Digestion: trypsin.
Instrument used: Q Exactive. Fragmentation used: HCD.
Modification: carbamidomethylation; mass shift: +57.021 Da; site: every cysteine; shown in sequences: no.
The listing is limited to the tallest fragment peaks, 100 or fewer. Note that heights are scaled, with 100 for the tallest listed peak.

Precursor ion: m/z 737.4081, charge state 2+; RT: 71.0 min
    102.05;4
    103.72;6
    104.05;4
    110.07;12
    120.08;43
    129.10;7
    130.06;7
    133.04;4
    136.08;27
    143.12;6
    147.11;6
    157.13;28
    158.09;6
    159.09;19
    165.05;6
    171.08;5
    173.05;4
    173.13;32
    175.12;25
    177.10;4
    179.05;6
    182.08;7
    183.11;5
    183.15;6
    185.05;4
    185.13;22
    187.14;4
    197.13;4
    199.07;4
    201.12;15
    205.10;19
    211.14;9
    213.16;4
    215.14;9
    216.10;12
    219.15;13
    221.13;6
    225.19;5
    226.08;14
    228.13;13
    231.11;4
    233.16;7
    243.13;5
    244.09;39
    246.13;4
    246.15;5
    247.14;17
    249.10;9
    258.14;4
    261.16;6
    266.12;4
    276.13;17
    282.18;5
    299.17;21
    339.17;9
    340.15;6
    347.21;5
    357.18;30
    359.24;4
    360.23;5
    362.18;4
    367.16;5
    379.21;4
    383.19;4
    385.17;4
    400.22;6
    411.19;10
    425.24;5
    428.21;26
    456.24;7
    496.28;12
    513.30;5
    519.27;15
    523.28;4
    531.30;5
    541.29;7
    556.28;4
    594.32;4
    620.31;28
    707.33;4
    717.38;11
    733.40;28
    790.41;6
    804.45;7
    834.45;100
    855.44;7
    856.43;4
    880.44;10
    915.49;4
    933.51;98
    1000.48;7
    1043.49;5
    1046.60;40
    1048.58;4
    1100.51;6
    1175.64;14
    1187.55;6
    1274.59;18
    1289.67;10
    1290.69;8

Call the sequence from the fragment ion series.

Precursor record: m/z 737.4081 | charge 2+ | neutral mass 1472.802 Da.

y ladder, starting at 19.018 for water plus a proton, read from the C-terminus:
y1 175.12: +156.10 = R
y2 246.15: +71.03 = A
y3 359.24: +113.09 = L/I
y4 519.27: +160.03 = C(+57.02)
y5 620.31: +101.04 = T
y6 733.40: +113.09 = L/I
y7 834.45: +101.05 = T
y8 933.51: +99.06 = V
y9 1046.60: +113.09 = L/I
y10 1175.64: +129.04 = E
y11 1289.67: +114.03 = N
What is left from the last y ion to MH+: 184.14 = a gap consistent with A + L/I

Reading the b ions from the N-terminus, with a proton (1.007) as the start:
b2 185.13: +184.12 = a gap consistent with A + L/I
b3 299.17: +114.04 = N
b4 428.21: +129.04 = E
b5 541.29: +113.08 = L/I

These steps get as far as [184.12]NELVTLTCLAR, leaving the gaps open. L = Leu or Ile.

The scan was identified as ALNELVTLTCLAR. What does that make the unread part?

184.12 = AL (calculated 184.121)
The whole peptide comes to 1472.802 Da, against 1472.802 measured.

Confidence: high, 99%
Assigned peaks:
mz,ion
834.45,y7
933.51,y8
1046.60,y9
244.09,int NE
173.13,int VT-CO
357.18,int LNE
733.40,y6
157.13,a2
620.31,y5
428.21,b4
175.12,y1
185.13,b2
299.17,b3
519.27,y4
201.12,int VT
1175.64,y10
226.08,int NE-H2O
228.13,int LN
216.10,int NE-CO
411.19,b4-NH3
1289.67,y11
215.14,int TL
339.17,int LNE-H2O
541.29,b5
400.22,a4
158.09,y1-NH3
513.30,a5
246.15,y2
183.11,int VT-H2O
243.13,int EL
133.04,Imm-C(cam)
197.13,int TL-H2O
102.05,Imm-E
523.28,b5-H2O
213.16,int LV
187.14,int TL-CO
359.24,y3